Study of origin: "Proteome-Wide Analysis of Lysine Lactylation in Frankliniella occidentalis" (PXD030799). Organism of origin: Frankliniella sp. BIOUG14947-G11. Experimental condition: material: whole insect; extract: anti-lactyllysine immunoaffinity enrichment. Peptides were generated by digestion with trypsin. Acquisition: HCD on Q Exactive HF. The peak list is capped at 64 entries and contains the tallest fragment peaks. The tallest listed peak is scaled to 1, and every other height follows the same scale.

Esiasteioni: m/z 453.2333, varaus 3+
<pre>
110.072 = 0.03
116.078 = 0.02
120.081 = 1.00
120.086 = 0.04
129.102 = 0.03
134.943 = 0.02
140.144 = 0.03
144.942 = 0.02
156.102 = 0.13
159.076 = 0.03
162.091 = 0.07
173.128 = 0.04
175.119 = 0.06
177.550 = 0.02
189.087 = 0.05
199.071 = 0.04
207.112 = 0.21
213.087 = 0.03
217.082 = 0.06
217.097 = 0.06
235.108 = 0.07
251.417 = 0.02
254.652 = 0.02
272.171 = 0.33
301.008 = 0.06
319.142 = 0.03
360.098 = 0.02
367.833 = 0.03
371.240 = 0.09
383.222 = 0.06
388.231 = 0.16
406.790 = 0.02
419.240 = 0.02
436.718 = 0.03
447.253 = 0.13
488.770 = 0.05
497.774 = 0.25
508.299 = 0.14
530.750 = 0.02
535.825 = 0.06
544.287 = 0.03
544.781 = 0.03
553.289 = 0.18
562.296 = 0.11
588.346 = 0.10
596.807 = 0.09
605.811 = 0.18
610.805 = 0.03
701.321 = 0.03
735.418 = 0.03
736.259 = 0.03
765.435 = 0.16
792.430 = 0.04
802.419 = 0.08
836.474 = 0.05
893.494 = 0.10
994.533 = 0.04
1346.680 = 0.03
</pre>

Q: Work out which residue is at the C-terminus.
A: R, that is, arginine.

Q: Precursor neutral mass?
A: 1356.678 Da, obtained as 3 × (m/z − 1.00728).

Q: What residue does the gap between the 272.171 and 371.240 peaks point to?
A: Subtraction gives 99.069, which matches the residue mass of valine (V) (99.068).

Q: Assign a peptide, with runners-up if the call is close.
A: FSETGAGK[Lactyl]HVPR (confidence 90%)

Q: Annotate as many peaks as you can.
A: 120.081: immonium F, 272.171: y2, 497.774: y9(2+), 207.112: a2, 553.289: y10-H2O(2+), 605.811: y11(2+), 765.435: y6, 508.299: y4, 447.253: y8(2+), 562.296: y10(2+), 893.494: y8, 371.240: y3, 596.807: y11-H2O(2+), 235.108: b2, 217.097: b2-H2O, 217.082: internal SE, 175.119: y1, 383.222: y6(2+), 189.087: internal SE-CO, 836.474: y7, 488.770: y9-H2O(2+), 994.533: y9, 199.071: internal SE-H2O, 110.072: immonium H, 159.076: internal TG, 254.652: y4(2+)

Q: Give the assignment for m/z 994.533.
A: The ion y9 accounts for m/z 994.533: the last 9 residues (TGAGKHVPR), charge 1+.

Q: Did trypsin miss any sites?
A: No missed cleavages.

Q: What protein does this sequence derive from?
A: Tubulin alpha chain (LOC113214394, A0A6J1TCU9, Frankliniella occidentalis), residues 53 to 64; it is shared, with other genes numbering 8.